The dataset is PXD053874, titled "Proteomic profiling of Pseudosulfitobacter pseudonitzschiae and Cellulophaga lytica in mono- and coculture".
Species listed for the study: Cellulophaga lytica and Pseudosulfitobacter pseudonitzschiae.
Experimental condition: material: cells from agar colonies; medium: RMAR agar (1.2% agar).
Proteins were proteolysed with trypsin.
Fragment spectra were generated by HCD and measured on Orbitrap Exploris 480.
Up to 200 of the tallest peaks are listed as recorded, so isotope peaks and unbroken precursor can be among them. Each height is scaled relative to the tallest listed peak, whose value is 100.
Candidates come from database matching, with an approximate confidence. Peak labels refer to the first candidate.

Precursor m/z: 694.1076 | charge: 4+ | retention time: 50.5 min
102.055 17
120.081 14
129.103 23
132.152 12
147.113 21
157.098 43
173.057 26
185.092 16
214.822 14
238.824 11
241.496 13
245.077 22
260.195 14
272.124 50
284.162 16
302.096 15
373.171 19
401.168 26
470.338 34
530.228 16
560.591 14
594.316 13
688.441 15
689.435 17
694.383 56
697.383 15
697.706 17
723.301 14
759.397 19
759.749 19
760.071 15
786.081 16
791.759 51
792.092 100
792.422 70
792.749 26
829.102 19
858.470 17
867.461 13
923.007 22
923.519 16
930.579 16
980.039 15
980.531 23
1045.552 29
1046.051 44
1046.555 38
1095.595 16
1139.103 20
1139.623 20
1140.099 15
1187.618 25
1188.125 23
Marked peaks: y1 +K = 147.113 | y2 +I = 260.195 | y4 +PI = 470.338 | y6 +FA = 688.441 | y8 +NK = 930.579 | y17++ = 980.039 | y18++ +M = 1045.552 | y20+++ +SV = 759.397 | y21+++ +P = 791.759 | b2 +VG = 157.098 | b3 +D = 272.124 | b4 +E = 401.168 | a2 = 129.103 | a4 = 373.171 | internal PSV = 284.162 | internal GDE = 302.096 | internal PSVMD = 530.228 | Imm-E = 102.055 | Imm-F = 120.081 | y21+++ iso1 = 792.092 | y21+++ iso2 = 792.422 | y21+++ iso3 = 792.749 | y18++ iso1 = 1046.051 | y18++ iso2 = 1046.555
What it could be: {"VGDEPSVMDFNHMASLINKFAPIIK": "90%"}
Mods: none
Calculated mass: 2772.3979 Da
Mass error: +1.2 ppm
Share of listed intensity explained: 58%
Backbone bonds with an ion: 11 of 24
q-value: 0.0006
Protein's organism: Cellulophaga lytica